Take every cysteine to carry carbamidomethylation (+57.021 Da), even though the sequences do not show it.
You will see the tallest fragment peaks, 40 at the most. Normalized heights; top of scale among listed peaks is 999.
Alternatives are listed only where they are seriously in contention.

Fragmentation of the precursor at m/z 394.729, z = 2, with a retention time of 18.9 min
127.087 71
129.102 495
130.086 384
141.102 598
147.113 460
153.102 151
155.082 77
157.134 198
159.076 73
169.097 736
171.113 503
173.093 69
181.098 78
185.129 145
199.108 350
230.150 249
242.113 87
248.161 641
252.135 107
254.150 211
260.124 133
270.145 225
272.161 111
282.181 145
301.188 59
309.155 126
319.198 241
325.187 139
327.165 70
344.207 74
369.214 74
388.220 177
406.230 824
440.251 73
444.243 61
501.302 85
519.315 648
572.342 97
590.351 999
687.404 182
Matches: {"TPAISATK": "confident, 99%"}
Elemental formula: C34H61N9O12
Share of listed intensity explained: 94%
Bonds covered: 7 of 7
Taxon: Proteus mirabilis
Fragment matches: 129.10 -> y1-H2O; 130.09 -> y1-NH3; 141.10 -> int PA-CO; 147.11 -> y1; 155.08 -> int AT-H2O; 157.13 -> int AI-CO; 159.08 -> int SA; 169.10 -> int PA; 171.11 -> a2; 173.09 -> int AT; 181.10 -> b2-H2O; 185.13 -> int AI; 199.11 -> b2; 230.15 -> y2-H2O; 242.11 -> int SAT-H2O; 248.16 -> y2; 252.14 -> b3-H2O; 254.15 -> int AIS-H2O; 260.12 -> int SAT; 270.15 -> b3; 272.16 -> int AIS; 282.18 -> int PAI; 301.19 -> y3-H2O; 319.20 -> y3; 344.21 -> y7++; 369.21 -> int PAIS; 388.22 -> y4-H2O; 406.23 -> y4; 440.25 -> int PAISA; 501.30 -> y5-H2O; 519.32 -> y5; 572.34 -> y6-H2O; 590.35 -> y6; 687.40 -> y7

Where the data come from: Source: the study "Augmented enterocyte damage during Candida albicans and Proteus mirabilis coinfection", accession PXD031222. The study covers Candida albicans and Proteus mirabilis HI4320. Proteins were proteolysed with trypsin. Instrument: Q Exactive HF.